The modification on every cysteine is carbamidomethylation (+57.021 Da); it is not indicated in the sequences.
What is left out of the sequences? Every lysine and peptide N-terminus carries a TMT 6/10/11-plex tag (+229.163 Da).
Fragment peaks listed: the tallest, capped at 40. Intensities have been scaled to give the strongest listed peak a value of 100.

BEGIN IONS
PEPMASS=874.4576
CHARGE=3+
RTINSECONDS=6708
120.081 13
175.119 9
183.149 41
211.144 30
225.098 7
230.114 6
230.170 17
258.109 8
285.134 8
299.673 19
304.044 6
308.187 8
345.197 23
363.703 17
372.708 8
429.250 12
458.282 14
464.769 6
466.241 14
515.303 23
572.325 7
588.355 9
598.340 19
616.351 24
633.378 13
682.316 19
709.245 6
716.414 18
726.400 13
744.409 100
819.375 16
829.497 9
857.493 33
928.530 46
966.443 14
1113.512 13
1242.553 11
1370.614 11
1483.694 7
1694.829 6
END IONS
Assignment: DLGTQLAPIIQEFFHSEQYR, probability 99%
Mods: only the fixed ones | Monoisotopic mass: 2620.3488 Da | Mass error: +0.8 ppm | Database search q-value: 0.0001 | Protein match: 3-hydroxyanthranilate 3,4-dioxygenase (Haao, Q78JT3) | Residues: 136-155
Explained peaks: [(120.081, "immonium F"), (175.119, "y1"), (183.149, "int PI-CO"), (211.144, "int PI"), (225.098, "int HS"), (230.114, "int TQ"), (230.170, "cleaved tag"), (258.109, "int QE"), (285.134, "int FH"), (345.197, "b1"), (458.282, "b2"), (466.241, "y3"), (515.303, "b3"), (588.355, "a4"), (598.340, "b4-H2O"), (616.351, "b4"), (682.316, "y5"), (716.414, "a5"), (726.400, "b5-H2O"), (744.409, "b5"), (819.375, "y6"), (829.497, "a6"), (857.493, "b6"), (928.530, "b7"), (966.443, "y7"), (1113.512, "y8"), (1242.553, "y9"), (1370.614, "y10"), (1483.694, "y11")]

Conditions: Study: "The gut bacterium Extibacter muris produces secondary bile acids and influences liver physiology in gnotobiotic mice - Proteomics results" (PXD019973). Taxonomy: Mus musculus. Recorded for this sample: material: liver. The enzyme used for digestion was trypsin. Run on Q Exactive HF.